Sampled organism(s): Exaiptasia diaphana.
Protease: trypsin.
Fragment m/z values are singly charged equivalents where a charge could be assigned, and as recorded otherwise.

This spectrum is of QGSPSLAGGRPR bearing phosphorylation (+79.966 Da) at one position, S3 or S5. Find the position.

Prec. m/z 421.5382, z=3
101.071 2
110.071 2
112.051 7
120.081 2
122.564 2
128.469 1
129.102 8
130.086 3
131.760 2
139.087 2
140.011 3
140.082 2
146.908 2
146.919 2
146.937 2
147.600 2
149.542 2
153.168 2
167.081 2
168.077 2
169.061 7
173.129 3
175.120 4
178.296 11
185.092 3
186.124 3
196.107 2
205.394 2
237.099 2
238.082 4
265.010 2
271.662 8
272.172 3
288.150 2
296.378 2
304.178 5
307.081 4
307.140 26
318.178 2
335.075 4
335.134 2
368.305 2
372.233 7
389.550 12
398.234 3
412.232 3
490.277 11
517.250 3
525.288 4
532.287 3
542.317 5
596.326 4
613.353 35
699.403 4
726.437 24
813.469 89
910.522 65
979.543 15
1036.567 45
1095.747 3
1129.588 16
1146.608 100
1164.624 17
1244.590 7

The modification resides on S3; written in full, QGS(ph)PSLAGGRPR. S3 fits y_8 at 813.469 and y_9 at 910.522; the alternative, S5, fails to.

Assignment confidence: high
Peaks accounted for: {"y_1": 175.120, "y_2": 272.172, "y_5": 542.317, "y_5^2": 271.662, "y_6": 613.353, "y_7": 726.437, "y_8": 813.469, "y_9": 910.522, "y_9^3": 304.178, "y_5-17": 525.288, "y_6-17": 596.326, "y_8-18^2": 398.234, "y_10-98": 979.543, "y_10-98^2": 490.277, "y_11-98": 1036.567, "b_2-18": 168.077, "b_2-17": 169.061, "b_3-18": 335.075, "a_1": 101.071, "internal PS-18": 167.081, "internal PS": 185.092}